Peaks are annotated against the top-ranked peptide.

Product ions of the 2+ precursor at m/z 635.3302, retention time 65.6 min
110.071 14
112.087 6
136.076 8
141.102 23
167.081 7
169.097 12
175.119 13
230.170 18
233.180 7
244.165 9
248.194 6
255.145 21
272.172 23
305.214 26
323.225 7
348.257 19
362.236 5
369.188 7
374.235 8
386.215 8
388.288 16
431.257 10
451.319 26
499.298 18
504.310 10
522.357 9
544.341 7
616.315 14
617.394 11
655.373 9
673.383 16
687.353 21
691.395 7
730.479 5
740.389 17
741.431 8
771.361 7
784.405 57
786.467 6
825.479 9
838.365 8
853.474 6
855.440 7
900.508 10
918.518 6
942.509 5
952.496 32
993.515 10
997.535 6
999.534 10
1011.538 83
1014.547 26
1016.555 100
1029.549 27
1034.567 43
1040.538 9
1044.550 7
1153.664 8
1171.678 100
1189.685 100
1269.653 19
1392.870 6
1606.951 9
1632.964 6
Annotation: [(305.214, "tag ion"), (272.172, "y2"), (255.145, "y2-NH3"), (1269.653, "parent"), (499.298, "y4"), (673.383, "b4-H3PO4"), (175.119, "y1"), (900.508, "b6-H3PO4"), (431.257, "b2-H3PO4"), (741.431, "y6"), (386.215, "y3"), (544.341, "b3-H3PO4"), (771.361, "b4"), (369.188, "y3-NH3"), (112.087, "immonium R-NH3"), (786.467, "b5-H3PO4"), (362.236, "b1")]
Candidates, best first:
- [TMTpro]-GS[Phospho]IEINPR, probability 90%
Modifications: a TMTpro tag on the N-terminus and phosphorylation on S2 | Formula: C45[13C]7H90N13[15N]2O19P | Precursor mass error: +0.6 ppm | Cleavages seen: 6 of 7 | Protein: Quinone oxidoreductase (Cryz, Q6AYT0) | Location: 250-257 | Protein's organism: Rattus norvegicus | Measured neutral mass: 1268.646 Da | Order taken from the database: I3-E4

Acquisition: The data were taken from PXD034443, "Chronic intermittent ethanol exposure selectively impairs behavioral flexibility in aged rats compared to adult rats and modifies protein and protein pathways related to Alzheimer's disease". The sample was taken from Rattus norvegicus. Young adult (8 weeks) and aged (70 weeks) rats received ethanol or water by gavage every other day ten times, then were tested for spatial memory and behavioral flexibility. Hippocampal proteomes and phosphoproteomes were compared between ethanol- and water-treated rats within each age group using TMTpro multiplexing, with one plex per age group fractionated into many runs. Recorded for this sample: material: hippocampus; time: aged (70 weeks old at start); extract: phosphopeptide enrichment; tmt mix: ethanol gavage and water gavage rats; fraction: 5. Digestion was done with trypsin. Data were collected on Q Exactive HF.